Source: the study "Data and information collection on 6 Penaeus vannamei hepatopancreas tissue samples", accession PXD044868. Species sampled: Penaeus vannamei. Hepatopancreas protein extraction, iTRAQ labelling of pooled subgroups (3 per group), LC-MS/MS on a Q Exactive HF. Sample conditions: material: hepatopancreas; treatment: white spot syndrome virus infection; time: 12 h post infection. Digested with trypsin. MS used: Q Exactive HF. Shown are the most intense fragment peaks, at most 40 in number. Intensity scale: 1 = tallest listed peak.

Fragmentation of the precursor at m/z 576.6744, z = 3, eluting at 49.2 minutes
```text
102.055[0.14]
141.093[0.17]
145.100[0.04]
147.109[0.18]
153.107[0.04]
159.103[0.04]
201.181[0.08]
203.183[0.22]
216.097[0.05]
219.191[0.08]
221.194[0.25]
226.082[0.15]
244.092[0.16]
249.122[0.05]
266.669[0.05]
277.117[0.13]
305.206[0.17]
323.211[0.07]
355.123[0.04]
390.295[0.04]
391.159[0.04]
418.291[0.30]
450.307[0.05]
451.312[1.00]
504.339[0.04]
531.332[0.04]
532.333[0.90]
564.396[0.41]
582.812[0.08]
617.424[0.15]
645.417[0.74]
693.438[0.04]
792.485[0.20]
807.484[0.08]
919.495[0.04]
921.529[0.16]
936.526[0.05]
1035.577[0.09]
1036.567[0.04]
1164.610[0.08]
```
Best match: [+304.2054]-INIFENEIK[+304.2054] 99%
Formula: C65[13C]14H130N18[15N]2O22; Calculated monoisotopic mass: 1727.0079 Da; Mass error: -3.8 ppm; Share of listed intensity explained: 76%; Backbone bonds with an ion: 8 of 8; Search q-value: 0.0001; From protein: Putative collagen alpha-1(V) chain isoform X2 (C7M84_023331, A0A3R7MIH1)
Fragment ions: 451.312 [y1] | 532.333 [b2] | 645.417 [b3] | 564.396 [y2] | 418.291 [b1] | 792.485 [b4] | 921.529 [b5] | 244.092 [EN internal] | 226.082 [EN-H2O internal] | 617.424 [a3] | 102.055 [imm. E] | 277.117 [FE internal] | 1035.577 [b6] | 807.484 [y4] | 1164.610 [b7] | 216.097 [EN-CO internal] | 249.122 [FE-CO internal] | 936.526 [y5] | 693.438 [y3] | 391.159 [FEN internal] | 504.339 [a2] | 919.495 [y5-NH3] | 390.295 [a1]